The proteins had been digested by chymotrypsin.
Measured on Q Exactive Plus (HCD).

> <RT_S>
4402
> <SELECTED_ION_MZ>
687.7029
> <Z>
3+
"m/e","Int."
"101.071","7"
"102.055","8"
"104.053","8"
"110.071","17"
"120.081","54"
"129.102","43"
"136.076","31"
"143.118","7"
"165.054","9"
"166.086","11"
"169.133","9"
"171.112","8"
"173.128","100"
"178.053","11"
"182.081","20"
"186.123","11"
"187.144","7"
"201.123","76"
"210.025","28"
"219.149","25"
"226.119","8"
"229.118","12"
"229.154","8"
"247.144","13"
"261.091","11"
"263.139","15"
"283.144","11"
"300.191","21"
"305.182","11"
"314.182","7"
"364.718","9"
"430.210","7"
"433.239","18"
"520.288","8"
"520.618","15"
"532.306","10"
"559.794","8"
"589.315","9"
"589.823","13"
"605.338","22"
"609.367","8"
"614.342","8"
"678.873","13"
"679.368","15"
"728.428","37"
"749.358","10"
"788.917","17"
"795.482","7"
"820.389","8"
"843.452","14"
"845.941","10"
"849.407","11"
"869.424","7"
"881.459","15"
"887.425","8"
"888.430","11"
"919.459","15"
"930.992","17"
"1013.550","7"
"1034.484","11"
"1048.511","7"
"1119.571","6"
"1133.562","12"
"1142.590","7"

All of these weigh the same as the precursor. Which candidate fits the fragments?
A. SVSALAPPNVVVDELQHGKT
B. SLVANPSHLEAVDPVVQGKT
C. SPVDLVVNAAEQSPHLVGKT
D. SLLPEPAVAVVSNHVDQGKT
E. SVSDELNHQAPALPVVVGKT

B, i.e. SLVANPSHLEAVDPVVQGKT.

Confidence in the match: 99%
Matched peaks: 101.071 is imm Q, 102.055 is y1-H2O, 110.071 is imm H, 143.118 is int. VA-CO, 171.112 is int. VA, 173.128 is a2, 186.123 is int. GK, 201.123 is b2, 300.191 is b3, 305.182 is y3, 314.182 is int. QGK, 364.718 is y7^2, 433.239 is y4, 532.306 is y5, 609.367 is int. PVVQGK, 614.342 is y6-NH3, 728.428 is y7, 788.917 is y15^2, 843.452 is y8, 845.941 is y16^2, 881.459 is y17^2, 930.992 is y18^2, 1013.550 is y10, 1119.571 is b11, 1142.590 is y11